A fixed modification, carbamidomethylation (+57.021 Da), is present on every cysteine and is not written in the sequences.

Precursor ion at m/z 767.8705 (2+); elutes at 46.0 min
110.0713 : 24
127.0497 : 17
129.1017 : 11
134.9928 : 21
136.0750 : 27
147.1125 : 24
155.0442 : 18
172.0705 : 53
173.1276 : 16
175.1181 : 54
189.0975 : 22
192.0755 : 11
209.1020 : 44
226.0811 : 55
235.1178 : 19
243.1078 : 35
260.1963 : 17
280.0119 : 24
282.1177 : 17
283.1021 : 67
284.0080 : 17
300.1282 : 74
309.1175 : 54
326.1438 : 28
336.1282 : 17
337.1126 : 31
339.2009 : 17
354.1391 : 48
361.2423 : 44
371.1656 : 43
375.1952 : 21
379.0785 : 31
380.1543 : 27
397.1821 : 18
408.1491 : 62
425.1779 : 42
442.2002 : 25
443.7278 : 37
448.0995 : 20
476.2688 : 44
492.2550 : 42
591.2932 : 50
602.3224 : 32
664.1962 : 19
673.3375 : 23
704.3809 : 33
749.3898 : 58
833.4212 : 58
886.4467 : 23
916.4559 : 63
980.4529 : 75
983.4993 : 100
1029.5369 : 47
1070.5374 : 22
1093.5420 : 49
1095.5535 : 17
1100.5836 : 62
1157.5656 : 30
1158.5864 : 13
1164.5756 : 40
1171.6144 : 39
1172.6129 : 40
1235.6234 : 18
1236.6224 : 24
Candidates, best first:
* GNQAAIM(ox)ELDDTLK | confident
Mods: oxidation on M7
Calculated mass: 1533.7345 Da
Cleavages seen: 12 of 13
Observed mass: 1533.726 Da
Order taken from the database: G1-N2
Explained peaks: 980.4529 [y8]; 300.1282 [b3]; 283.1021 [b3-NH3]; 916.4559 [y8-CH4SO]; 1100.5836 [y10-CH4SO]; 833.4212 [y7]; 172.0705 [b2]; 591.2932 [y5]; 1093.5420 [y9]; 354.1391 [b4-NH3]; 1029.5369 [y9-CH4SO]; 361.2423 [y3]; 476.2688 [y4]; 371.1656 [b4]; 425.1779 [b5-NH3]; 1164.5756 [y10]; 1172.6129 [y11-CH4SO isotope]; 1171.6144 [y11-CH4SO]; 704.3809 [y6]; 442.2002 [b5]; 147.1125 [y1]; 1236.6224 [y11 isotope]; 673.3375 [y12-H2O^2]; 155.0442 [b2-NH3]; 1235.6234 [y11]; 260.1963 [y2]; 282.1177 [b3-H2O]; 129.1017 [y1-H2O]

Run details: The sample originates from Homo sapiens. The peptide ions were fragmented by HCD.